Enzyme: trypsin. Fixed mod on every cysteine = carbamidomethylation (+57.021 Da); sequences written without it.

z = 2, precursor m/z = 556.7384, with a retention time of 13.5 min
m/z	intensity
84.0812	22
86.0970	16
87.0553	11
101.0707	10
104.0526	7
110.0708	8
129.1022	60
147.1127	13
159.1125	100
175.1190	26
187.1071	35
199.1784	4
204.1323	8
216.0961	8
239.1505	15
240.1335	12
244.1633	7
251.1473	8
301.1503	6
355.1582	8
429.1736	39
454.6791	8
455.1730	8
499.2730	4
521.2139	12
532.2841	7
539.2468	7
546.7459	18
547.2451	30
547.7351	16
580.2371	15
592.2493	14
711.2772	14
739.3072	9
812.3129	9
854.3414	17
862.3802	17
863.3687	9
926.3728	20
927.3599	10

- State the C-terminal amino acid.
  K, that is, lysine.

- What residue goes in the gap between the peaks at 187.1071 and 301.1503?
  That is a gap of 114.0432, so it matches asparagine (N) (residue mass 114.0429).

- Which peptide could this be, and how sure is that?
  1. SVNTMNM[+15.9949]DGK (fairly confident)

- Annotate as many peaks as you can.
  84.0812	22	imm K-NH3
86.0970	16	none
87.0553	11	imm N
101.0707	10	none
104.0526	7	imm M
110.0708	8	none
129.1022	60	y1-H2O
147.1127	13	y1
159.1125	100	a2
175.1190	26	none
187.1071	35	b2
199.1784	4	none
204.1323	8	y2
216.0961	8	none
239.1505	15	none
240.1335	12	none
244.1633	7	none
251.1473	8	none
301.1503	6	b3
355.1582	8	none
429.1736	39	none
454.6791	8	y8-H2O^2+
455.1730	8	y8-NH3^2+
499.2730	4	none
521.2139	12	none
532.2841	7	none
539.2468	7	none
546.7459	18	none
547.2451	30	none
547.7351	16	parent-H2O^2+
580.2371	15	y5
592.2493	14	none
711.2772	14	y6
739.3072	9	none
812.3129	9	y7
854.3414	17	none
862.3802	17	none
863.3687	9	none
926.3728	20	y8
927.3599	10	none

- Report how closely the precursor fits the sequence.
  Referenced to the computed m/z of 556.7392, the error is -1.4 ppm.

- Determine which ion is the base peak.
  m/z 159.1125 is due to a2, that is, the first 2 residues (SV), charge 1+, minus CO.